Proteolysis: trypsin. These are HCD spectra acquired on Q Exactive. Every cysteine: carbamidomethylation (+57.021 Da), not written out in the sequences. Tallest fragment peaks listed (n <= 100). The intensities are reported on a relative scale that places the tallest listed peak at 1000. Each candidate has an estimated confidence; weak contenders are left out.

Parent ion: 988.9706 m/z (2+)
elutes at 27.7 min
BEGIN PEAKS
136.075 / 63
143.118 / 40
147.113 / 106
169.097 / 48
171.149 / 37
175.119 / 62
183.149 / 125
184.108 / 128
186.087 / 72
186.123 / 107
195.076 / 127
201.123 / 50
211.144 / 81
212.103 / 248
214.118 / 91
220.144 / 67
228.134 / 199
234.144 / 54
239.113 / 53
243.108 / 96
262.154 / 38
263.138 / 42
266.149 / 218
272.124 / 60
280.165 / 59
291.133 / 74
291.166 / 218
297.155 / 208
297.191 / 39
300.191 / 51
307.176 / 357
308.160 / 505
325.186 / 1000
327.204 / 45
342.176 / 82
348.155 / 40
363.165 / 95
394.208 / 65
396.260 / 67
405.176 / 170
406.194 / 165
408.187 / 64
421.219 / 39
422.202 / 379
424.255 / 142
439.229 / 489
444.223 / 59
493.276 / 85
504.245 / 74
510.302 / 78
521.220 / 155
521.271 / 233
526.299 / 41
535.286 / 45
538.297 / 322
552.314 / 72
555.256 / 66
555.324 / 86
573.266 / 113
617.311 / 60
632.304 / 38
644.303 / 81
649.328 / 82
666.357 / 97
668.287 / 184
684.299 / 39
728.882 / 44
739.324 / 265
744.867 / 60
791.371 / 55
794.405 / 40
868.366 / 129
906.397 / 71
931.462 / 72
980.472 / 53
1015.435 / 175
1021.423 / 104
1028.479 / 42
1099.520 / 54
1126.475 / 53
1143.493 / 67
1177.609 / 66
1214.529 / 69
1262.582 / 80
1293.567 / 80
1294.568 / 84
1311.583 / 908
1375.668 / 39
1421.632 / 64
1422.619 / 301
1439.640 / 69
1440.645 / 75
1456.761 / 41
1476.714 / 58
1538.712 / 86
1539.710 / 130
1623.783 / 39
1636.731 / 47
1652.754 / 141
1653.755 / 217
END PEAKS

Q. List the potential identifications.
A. NPINVQPAQFEAFDDGSK, probability 0.99

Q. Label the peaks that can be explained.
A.
147.113 y1
169.097 int. PA
183.149 int. PI-CO
184.108 a2
186.123 int. NV-CO
195.076 b2-NH3
211.144 int. PI
212.103 b2
214.118 int. NV
228.134 int. IN
234.144 y2
291.166 y3
297.155 int. QPA
297.191 a3
307.176 b3-H2O
308.160 b3-NH3
325.186 b3
327.204 int. INV
342.176 int. NVQ
348.155 int. FEA
405.176 int. QFE
406.194 y4
421.219 b4-H2O
422.202 b4-NH3
424.255 int. PINV
439.229 b4
444.223 int. PAQF
510.302 a5
521.220 y5
521.271 b5-NH3
538.297 b5
552.314 int. PINVQ
573.266 int. PAQFE
644.303 int. PAQFEA
649.328 b6-NH3
666.357 b6
668.287 y6
739.324 y7
868.366 y8
1015.435 y9
1126.475 y10-NH3
1143.493 y10
1214.529 y11
1293.567 y12-H2O
1294.568 y12-H2O isotope
1311.583 y12
1421.632 y13-H2O
1422.619 y13-NH3
1439.640 y13
1440.645 y13 isotope
1538.712 y14
1539.710 y14 isotope
1652.754 y15
1653.755 y15 isotope